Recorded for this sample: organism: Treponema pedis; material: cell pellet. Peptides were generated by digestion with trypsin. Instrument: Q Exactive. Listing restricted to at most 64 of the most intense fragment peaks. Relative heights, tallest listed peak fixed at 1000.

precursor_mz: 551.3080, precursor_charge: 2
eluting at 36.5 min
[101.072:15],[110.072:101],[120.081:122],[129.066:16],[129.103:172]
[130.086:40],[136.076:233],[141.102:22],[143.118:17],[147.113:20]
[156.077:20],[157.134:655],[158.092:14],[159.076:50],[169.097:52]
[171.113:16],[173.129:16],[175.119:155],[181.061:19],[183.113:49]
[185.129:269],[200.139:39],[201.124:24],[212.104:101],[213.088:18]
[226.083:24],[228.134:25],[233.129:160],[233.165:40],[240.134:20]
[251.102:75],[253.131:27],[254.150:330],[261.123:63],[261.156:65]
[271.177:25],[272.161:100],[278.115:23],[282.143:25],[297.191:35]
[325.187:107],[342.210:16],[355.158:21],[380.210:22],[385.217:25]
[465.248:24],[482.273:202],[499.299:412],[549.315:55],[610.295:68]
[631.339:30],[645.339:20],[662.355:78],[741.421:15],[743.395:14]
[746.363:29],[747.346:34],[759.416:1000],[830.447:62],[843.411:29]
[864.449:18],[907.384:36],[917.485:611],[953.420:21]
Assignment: AISAPYPNIR
Match probability: 99%
Elemental formula: C50H80N14O14; Theoretical neutral mass: 1100.5978 Da; Precursor error: +3.3 ppm; Matched intensity: 78%; Stretches of unproven order: A1-I2, P5-Y6, P7-I9
Matched peaks: {"y1+": 175.119, "y4+": 499.299, "y6+": 759.416, "y6++": 380.210, "y7+": 830.447, "y8+": 917.485, "b2+": 185.129, "b3+": 272.161, "y1-NH3+": 158.092, "y2-NH3+": 271.177, "y3-NH3+": 385.217, "y4-NH3+": 482.273, "y5-NH3+": 645.339, "b3-H2O+": 254.150, "b4-H2O+": 325.187, "a2+": 157.134, "internal-AP-CO": 141.102, "internal-SA": 159.076, "internal-AP": 169.097, "internal-IS-CO": 173.129, "internal-IS-H2O": 183.113, "internal-NI-CO": 200.139, "internal-IS": 201.124, "internal-PN": 212.104, "internal-NI": 228.134, "internal-PY-CO": 233.129, "internal-PY": 261.123, "imm(Y)": 136.076}